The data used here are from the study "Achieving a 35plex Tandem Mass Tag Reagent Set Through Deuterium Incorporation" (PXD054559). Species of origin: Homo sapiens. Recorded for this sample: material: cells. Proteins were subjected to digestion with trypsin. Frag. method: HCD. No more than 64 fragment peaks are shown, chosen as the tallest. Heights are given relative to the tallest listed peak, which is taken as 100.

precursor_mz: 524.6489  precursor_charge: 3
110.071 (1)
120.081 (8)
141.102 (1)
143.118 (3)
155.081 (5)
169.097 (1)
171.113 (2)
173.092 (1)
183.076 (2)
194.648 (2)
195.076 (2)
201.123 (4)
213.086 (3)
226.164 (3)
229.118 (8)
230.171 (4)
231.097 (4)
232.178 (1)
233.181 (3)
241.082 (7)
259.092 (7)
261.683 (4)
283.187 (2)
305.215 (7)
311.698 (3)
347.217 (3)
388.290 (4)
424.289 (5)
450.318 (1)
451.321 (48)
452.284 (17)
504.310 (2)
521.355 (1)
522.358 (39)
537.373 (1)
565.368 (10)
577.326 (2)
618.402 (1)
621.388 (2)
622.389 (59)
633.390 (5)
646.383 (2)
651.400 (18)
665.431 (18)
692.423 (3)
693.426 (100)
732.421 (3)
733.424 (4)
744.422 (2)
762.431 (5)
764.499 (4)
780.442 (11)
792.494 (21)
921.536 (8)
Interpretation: (tmtpro)-FLGAVEEAK(tmtpro) (prob. 99%)
PTMs: a TMTpro tag on the N-terminus and a TMTpro tag on K9
Mass error: +2.1 ppm
Explained intensity: 88%
Backbone bonds with an ion: 8 of 8
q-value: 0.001
Source protein: Alpha-aminoadipic semialdehyde dehydrogenase (ALDH7A1, P49419)
Protein positions: 381-389
Species: Homo sapiens
Residues the ladder does not order: none
Labelled peaks:
mz,ion
120.081,immonium F
143.118,int LG-CO
171.113,int LG
201.123,int VE-CO
226.164,y1^2+
229.118,int VE
231.097,int EE-CO
241.082,int EE-H2O
259.092,int EE
261.683,y2^2+
305.215,cleaved tag
424.289,a1
451.321,y1
452.284,b1
522.358,y2
537.373,a2
565.368,b2
622.389,b3
633.390,y3-H2O
651.400,y3
665.431,a4
693.426,b4
762.431,y4-H2O
764.499,a5
780.442,y4
792.494,b5
921.536,b6